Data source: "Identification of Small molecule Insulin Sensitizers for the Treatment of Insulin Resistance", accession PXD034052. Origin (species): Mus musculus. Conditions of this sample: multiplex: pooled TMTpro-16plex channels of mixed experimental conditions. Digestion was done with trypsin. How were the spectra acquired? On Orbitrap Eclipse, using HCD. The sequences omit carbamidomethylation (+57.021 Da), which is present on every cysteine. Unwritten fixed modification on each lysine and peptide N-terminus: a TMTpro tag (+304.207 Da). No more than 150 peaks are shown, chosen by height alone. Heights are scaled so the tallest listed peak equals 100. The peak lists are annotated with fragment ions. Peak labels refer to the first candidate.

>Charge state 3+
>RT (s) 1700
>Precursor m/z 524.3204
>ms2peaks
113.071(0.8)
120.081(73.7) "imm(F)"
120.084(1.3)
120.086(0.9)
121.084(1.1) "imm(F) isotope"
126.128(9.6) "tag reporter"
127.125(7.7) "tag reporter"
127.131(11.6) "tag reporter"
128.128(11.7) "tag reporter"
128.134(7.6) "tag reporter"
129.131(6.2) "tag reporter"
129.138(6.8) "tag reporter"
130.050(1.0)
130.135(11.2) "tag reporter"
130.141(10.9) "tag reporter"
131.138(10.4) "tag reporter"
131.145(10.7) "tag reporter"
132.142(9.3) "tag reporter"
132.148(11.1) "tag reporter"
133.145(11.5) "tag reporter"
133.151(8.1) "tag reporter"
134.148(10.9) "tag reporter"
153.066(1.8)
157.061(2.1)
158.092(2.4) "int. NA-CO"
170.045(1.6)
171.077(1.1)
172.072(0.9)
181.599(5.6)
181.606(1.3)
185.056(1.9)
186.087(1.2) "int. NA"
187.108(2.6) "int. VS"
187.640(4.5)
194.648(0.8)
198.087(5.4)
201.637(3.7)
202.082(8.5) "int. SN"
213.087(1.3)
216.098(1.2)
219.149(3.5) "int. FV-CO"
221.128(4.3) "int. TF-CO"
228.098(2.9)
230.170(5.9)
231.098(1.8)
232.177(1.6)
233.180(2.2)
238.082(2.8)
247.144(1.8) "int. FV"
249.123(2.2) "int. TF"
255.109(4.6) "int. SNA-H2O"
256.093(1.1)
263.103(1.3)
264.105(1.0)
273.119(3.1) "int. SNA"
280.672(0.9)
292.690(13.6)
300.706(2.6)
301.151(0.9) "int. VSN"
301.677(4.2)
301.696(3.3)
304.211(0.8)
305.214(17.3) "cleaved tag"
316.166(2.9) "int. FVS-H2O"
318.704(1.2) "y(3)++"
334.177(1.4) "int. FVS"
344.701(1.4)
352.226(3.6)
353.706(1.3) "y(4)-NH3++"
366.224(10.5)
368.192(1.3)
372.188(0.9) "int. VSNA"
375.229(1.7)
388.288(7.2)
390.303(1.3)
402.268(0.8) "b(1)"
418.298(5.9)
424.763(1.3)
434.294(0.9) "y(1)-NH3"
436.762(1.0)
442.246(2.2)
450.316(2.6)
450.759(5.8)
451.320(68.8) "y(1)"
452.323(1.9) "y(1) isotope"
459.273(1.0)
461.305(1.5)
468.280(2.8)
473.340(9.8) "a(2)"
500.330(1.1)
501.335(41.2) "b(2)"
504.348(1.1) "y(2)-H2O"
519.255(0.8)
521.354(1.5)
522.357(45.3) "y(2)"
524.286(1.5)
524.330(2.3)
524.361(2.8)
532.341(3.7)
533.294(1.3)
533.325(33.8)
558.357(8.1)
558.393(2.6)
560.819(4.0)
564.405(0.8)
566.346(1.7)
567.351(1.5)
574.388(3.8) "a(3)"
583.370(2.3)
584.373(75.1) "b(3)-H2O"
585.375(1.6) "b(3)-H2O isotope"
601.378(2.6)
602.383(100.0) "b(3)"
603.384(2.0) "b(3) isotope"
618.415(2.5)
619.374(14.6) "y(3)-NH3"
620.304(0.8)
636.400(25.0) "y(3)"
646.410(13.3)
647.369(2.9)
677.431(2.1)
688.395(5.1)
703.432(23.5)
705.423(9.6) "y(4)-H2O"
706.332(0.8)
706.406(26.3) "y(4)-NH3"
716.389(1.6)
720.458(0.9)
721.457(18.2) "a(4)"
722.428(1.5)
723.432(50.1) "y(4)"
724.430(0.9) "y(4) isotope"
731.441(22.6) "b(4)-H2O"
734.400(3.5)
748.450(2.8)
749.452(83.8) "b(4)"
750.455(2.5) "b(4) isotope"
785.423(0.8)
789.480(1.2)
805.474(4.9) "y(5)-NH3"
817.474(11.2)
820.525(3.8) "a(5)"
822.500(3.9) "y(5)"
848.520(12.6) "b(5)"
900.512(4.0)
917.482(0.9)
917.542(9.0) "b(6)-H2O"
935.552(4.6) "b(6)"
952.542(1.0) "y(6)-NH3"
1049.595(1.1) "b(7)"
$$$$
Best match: PVTFVSNAK
Probability correct: 99%
Other possibilities: nothing close
PTMs: only the fixed ones
Molecular formula: C60[13C]14H121N13[15N]4O19
Error: +1.1 ppm
Bond coverage: 8 of 8
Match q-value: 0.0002
From protein: Beta-glucuronidase (Gusb, P12265)
Organism: Mus musculus